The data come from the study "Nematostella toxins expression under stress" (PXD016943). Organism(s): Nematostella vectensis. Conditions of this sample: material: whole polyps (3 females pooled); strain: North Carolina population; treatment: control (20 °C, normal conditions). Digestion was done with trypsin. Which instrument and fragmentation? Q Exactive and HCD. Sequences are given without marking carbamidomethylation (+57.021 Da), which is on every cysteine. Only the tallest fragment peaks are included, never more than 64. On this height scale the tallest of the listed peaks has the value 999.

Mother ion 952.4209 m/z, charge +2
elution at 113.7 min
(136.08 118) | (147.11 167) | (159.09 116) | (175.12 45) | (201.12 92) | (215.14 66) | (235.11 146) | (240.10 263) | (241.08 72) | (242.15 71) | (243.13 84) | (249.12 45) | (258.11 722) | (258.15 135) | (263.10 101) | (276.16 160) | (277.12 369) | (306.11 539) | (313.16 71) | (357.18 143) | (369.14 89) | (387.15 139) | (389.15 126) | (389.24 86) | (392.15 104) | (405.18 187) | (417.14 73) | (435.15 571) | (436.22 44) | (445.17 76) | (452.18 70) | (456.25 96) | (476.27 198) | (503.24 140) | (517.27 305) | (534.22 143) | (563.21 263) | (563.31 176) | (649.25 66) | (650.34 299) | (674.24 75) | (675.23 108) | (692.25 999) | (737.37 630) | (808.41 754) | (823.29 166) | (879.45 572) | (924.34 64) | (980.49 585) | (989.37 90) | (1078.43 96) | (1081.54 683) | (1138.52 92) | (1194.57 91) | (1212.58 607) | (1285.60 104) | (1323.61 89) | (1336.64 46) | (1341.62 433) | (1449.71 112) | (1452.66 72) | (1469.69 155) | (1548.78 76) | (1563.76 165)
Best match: DFEQEM(ox)QTAASSSSIEK
Match confidence: 0.50
Alternatives: DFEQEM(ox)QTAASSSSLEK, probability 0.50
Mass alone cannot separate the I and L versions.
What each peak is (first sequence): [(147.11, "y1"), (276.16, "y2"), (389.24, "y3"), (476.27, "y4"), (563.31, "y5"), (650.34, "y6"), (737.37, "y7"), (808.41, "y8"), (879.45, "y9"), (980.49, "y10"), (263.10, "b2"), (392.15, "b3"), (649.25, "b5"), (924.34, "b7"), (258.15, "y2-H2O"), (235.11, "a2"), (369.14, "int EQE-H2O"), (387.15, "int EQE"), (405.18, "int FEQ"), (534.22, "int FEQE")]